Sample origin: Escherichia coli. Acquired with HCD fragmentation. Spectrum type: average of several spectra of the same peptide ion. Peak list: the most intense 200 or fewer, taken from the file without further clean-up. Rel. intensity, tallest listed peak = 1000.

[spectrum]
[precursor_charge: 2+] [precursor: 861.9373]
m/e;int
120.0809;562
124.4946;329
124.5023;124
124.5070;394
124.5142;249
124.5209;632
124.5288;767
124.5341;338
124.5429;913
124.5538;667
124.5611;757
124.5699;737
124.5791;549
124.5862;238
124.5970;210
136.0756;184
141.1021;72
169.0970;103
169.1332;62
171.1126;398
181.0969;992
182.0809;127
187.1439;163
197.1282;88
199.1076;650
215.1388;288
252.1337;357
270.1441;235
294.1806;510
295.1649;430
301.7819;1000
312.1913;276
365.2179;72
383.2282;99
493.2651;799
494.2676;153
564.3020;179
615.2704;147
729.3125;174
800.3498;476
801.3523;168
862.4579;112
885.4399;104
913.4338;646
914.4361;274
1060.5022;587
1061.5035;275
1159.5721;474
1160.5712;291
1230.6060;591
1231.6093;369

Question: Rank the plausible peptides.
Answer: AFGAMHNAIFVAPTLY
ID confidence: firm

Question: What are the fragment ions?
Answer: 182.0809: y(1), 295.1649: y(2), 493.2651: y(4), 564.3020: y(5), 615.2704: b(6), 729.3125: b(7), 800.3498: b(8), 913.4338: b(9), 1060.5022: b(10), 1159.5721: b(11), 1230.6060: b(12), 885.4399: a(9), 252.1337: APT-H2O internal, 270.1441: APT internal, 294.1806: PTL-H2O internal, 312.1913: PTL internal, 383.2282: APTL internal, 120.0809: immonium F, 136.0756: immonium Y, 494.2676: y(4) isotope, 801.3523: b(8) isotope, 914.4361: b(9) isotope, 1061.5035: b(10) isotope, 1160.5712: b(11) isotope, 1231.6093: b(12) isotope

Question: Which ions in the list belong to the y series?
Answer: y1, y2, y4 and y5.

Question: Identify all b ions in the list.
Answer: b6, b7, b8, b9, b10, b11 and b12.

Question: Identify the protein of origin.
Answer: Transcriptional activator protein NhaR (nhaR, P0A9G2), residues 232 to 247.

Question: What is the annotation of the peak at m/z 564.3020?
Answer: You are looking at y(5) at m/z 564.3020, which corresponds to the last 5 residues (APTLY), charge 1+.